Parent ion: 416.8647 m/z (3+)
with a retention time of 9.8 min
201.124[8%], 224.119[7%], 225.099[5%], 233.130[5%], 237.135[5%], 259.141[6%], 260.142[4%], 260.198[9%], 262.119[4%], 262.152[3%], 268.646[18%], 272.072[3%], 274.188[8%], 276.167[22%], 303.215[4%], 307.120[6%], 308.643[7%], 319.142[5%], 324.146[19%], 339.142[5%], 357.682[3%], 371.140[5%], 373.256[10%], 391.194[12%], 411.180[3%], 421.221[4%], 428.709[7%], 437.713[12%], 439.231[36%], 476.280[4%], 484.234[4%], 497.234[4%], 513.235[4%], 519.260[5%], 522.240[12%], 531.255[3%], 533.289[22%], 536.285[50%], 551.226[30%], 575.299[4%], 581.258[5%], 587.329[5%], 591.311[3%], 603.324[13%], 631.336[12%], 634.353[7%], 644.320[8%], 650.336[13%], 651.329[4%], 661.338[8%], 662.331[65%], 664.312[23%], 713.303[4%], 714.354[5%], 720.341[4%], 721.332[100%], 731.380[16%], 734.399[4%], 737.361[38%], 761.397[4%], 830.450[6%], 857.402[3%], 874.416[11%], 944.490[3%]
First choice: STWHSNPYTR
Chance of being right: 0.99
Chemical formula: C55H77N17O17
Calculated mass: 1247.5683 Da
Mass error: +3.1 ppm
Intensity explained: 31%
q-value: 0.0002
Species: Galleria mellonella
Observed mass: 1247.572 Da
Stretches of unproven order: S1-W3, S5-N6, T9-R10
Peak assignments:
  259.141 y2-NH3
  268.646 y4++
  276.167 y2
  339.142 HSN internal
  411.180 WHS internal
  421.221 y3-H2O
  428.709 y7-H2O++
  437.713 y7++
  439.231 y3
  519.260 y4-NH3
  522.240 y8-NH3++
  536.285 y4
  713.303 b6
  737.361 y6
  874.416 y7

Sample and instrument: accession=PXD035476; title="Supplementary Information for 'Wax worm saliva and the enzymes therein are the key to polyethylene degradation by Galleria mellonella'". The sample under study is from Galleria mellonella. Conditions of this sample: material: saliva; time: larva; medium: beeswax. The digestion used trypsin. Instrument for these spectra: Q Exactive HF.